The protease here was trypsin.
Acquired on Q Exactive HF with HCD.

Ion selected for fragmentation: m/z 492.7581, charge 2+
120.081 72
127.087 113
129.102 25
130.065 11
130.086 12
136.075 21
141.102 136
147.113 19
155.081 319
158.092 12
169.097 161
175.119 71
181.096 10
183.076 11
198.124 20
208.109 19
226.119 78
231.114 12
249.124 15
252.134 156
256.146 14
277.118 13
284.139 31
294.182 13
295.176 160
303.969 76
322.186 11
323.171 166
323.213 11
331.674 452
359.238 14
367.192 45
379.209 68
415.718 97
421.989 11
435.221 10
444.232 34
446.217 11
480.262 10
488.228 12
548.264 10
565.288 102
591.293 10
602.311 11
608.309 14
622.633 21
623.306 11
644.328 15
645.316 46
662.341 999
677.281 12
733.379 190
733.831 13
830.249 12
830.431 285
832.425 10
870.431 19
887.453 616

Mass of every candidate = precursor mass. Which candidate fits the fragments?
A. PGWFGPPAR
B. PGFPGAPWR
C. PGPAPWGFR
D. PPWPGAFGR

Candidate C.

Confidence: 99%
Marked peaks:
662.341: y5+
887.453: y8+
331.674: y5++
155.081: b2+
830.431: y7+
733.379: y6+
323.171: b4+
169.097: PA internal
295.176: a4+
252.134: b3+
141.102: PA-CO internal
127.087: a2+
565.288: y4+
415.718: y7++
226.119: GPA internal
120.081: imm. F
175.119: y1+
379.209: y3+
645.316: b7-H2O+
367.192: y6++
444.232: y8++
284.139: PW internal
870.431: y8-NH3+
256.146: PW-CO internal
158.092: y1-NH3+
488.228: PWGF internal
322.186: y2+
548.264: y4-NH3+